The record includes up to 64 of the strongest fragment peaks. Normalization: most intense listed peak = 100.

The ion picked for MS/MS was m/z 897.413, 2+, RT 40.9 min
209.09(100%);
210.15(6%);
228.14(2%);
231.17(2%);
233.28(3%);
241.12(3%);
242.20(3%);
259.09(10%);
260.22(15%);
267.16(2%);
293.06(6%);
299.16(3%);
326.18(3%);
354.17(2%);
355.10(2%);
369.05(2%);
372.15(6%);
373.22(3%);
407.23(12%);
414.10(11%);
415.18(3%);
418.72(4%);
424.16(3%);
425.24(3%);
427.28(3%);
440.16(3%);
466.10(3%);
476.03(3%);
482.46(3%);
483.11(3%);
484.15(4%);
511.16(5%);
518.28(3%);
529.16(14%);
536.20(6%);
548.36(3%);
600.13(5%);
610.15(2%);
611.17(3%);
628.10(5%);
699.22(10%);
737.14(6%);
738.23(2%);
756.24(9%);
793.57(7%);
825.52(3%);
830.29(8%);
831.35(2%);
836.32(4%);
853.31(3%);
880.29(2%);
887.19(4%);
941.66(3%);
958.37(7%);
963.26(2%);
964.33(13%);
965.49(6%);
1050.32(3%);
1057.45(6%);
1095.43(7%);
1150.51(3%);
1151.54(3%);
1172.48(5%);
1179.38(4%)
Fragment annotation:
ion	m/z
b2	209.09
y2	260.22
y8²⁺	529.16
b9	964.33
y3	407.23
y5	699.22
y6	830.29
b10	1095.43
y7	958.37
b9 iso1	965.49
y4	536.20
y8	1057.45
b7	737.14
y9	1172.48
b8	836.32
y4-H2O	518.28
b7 iso1	738.23
y6 iso1	831.35
Likeliest peptide: HAPSNDDVQMYEFLK (99%)
Mods: none
Formula: C79H116N20O26S
Cleavages seen: 9 of 14
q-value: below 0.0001
Protein's organism: Bacillus subtilis

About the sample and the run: The biological material was derived from Bacillus subtilis subsp. subtilis NCIB 3610 = ATCC 6051 = DSM 10. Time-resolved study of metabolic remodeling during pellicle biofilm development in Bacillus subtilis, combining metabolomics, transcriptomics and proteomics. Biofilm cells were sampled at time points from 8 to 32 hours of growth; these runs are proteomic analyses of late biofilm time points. Sample details: strain: NCIB 3610; material: pellicle biofilm cells; time: 32 h. The peptides result from digestion with trypsin. Method used for fragmentation: HCD. Low-resolution MS/MS; allow 0.5 m/z on fragment masses.